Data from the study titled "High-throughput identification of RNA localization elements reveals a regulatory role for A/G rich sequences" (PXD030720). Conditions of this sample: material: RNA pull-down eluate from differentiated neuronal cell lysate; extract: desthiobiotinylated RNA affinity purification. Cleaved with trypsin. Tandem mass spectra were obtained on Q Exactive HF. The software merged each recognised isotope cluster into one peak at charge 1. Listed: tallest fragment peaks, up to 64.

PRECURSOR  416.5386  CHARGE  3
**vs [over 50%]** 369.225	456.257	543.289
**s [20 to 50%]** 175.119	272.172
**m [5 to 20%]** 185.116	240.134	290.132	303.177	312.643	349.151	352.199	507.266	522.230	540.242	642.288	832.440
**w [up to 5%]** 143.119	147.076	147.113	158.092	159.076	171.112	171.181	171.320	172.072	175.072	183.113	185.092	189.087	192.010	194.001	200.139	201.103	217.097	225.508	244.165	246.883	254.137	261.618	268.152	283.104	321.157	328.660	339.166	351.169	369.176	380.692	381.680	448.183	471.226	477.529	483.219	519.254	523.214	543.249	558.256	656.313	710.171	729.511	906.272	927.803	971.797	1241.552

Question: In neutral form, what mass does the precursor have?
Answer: It comes to 1246.594 Da, via (m/z − 1.00728) × 3.

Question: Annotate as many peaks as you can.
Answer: 147.076 -> int. SS-CO, 158.092 -> y1-NH3, 172.072 -> int. NG, 175.072 -> int. SS, 175.119 -> y1, 185.092 -> b3-H2O^2, 185.116 -> y3^2, 240.134 -> b2-H2O, 272.172 -> y2, 352.199 -> y3-NH3, 369.176 -> b3-H2O, 369.225 -> y3, 448.183 -> int. ENGF, 456.257 -> y4, 483.219 -> b4-H2O, 540.242 -> b5-H2O, 543.289 -> y5, 558.256 -> b5

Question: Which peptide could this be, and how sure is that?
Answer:
  EKENGFSSPPR, probability 0.99